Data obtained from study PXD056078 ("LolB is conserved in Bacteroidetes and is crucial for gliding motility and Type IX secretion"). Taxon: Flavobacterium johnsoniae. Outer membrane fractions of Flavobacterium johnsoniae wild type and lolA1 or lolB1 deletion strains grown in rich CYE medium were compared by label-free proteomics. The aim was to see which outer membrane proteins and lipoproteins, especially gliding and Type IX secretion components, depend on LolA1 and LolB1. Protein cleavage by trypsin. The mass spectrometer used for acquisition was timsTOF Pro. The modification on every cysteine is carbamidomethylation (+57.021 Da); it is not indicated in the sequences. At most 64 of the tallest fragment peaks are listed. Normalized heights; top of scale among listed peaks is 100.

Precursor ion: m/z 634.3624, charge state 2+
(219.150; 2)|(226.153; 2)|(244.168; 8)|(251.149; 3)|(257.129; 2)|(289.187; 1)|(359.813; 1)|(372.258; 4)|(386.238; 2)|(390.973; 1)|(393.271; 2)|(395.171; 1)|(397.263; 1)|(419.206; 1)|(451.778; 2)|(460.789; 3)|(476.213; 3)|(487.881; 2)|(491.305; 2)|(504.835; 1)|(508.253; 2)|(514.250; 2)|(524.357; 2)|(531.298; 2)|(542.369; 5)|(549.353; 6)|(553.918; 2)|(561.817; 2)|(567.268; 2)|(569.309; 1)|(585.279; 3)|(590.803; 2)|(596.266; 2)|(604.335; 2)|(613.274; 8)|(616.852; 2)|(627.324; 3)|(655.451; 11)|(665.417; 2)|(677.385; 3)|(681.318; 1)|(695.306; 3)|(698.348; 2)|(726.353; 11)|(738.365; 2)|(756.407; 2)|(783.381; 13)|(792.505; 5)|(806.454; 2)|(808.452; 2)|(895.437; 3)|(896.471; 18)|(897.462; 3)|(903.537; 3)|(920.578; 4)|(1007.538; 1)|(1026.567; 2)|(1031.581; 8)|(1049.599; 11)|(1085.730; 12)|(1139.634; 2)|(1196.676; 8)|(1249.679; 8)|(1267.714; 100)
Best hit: AFEQHIGIKPK, 0.99
PTMs: none
Formula: C59H94N16O15
Monoisotopic mass: 1266.7085 Da
Explained intensity: 69%
Backbone bonds with an ion: 9 of 10
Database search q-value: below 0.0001
Species: Flavobacterium johnsoniae
Observed mass: 1266.710 Da
Stretches of unproven order: P10-K11
Assignments:
(219.150; 2) "unknown"|(226.153; 2) "y(2)-18"|(244.168; 8) "y(2)"|(251.149; 3) "unknown"|(257.129; 2) "unknown"|(289.187; 1) "unknown"|(359.813; 1) "unknown"|(372.258; 4) "y(3)"|(386.238; 2) "unknown"|(390.973; 1) "unknown"|(393.271; 2) "unknown"|(395.171; 1) "internal EQH"|(397.263; 1) "unknown"|(419.206; 1) "unknown"|(451.778; 2) "unknown"|(460.789; 3) "y(8)^2"|(476.213; 3) "b(4)"|(487.881; 2) "unknown"|(491.305; 2) "unknown"|(504.835; 1) "unknown"|(508.253; 2) "internal EQHI"|(514.250; 2) "unknown"|(524.357; 2) "unknown"|(531.298; 2) "unknown"|(542.369; 5) "y(5)"|(549.353; 6) "unknown"|(553.918; 2) "unknown"|(561.817; 2) "unknown"|(567.268; 2) "unknown"|(569.309; 1) "unknown"|(585.279; 3) "a(5)"|(590.803; 2) "unknown"|(596.266; 2) "unknown"|(604.335; 2) "unknown"|(613.274; 8) "b(5)"|(616.852; 2) "unknown"|(627.324; 3) "unknown"|(655.451; 11) "y(6)"|(665.417; 2) "unknown"|(677.385; 3) "unknown"|(681.318; 1) "unknown"|(695.306; 3) "unknown"|(698.348; 2) "unknown"|(726.353; 11) "b(6)"|(738.365; 2) "unknown"|(756.407; 2) "unknown"|(783.381; 13) "b(7)"|(792.505; 5) "y(7)"|(806.454; 2) "unknown"|(808.452; 2) "unknown"|(895.437; 3) "unknown"|(896.471; 18) "b(8)"|(897.462; 3) "unknown"|(903.537; 3) "y(8)-17"|(920.578; 4) "y(8)"|(1007.538; 1) "b(9)-17"|(1026.567; 2) "unknown"|(1031.581; 8) "y(9)-18"|(1049.599; 11) "y(9)"|(1085.730; 12) "unknown"|(1139.634; 2) "unknown"|(1196.676; 8) "y(10)"|(1249.679; 8) "unknown"|(1267.714; 100) "precursor"